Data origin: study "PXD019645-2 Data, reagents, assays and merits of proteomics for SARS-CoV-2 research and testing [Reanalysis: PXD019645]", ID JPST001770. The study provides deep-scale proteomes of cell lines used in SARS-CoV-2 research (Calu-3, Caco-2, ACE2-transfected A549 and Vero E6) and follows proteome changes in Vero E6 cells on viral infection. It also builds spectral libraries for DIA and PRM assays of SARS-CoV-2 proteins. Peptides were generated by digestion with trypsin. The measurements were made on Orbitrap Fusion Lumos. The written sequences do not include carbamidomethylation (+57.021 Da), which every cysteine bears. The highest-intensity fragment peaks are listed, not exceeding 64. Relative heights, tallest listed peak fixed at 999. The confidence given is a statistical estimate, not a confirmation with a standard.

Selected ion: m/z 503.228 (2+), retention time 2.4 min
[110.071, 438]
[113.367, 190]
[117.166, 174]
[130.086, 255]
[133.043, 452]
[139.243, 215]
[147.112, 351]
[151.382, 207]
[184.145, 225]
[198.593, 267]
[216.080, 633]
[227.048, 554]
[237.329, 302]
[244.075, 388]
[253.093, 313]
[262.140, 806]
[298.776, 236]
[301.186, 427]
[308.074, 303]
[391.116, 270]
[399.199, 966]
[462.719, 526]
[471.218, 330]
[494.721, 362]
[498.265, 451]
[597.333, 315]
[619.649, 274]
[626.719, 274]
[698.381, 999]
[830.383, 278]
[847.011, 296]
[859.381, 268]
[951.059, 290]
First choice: CM[Oxidation]TVVHDK [99%]
Modifications: oxidation on M2
Calculated mass: 1004.4419 Da
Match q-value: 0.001
Precursor neutral mass: 1004.441 Da
Residues the ladder does not order: C1-M2
Assignments: y6 at 698.38 | y3 at 399.20 | y2 at 262.14 | a1 at 133.04 | y4 at 498.27 | H immonium at 110.07 | b2-CH4SO at 244.08 | p-NH3++ at 494.72 | y1 at 147.11 | y5 at 597.33 | HD internal at 253.09 | b2 at 308.07 | b3-H2O at 391.12 | y1-NH3 at 130.09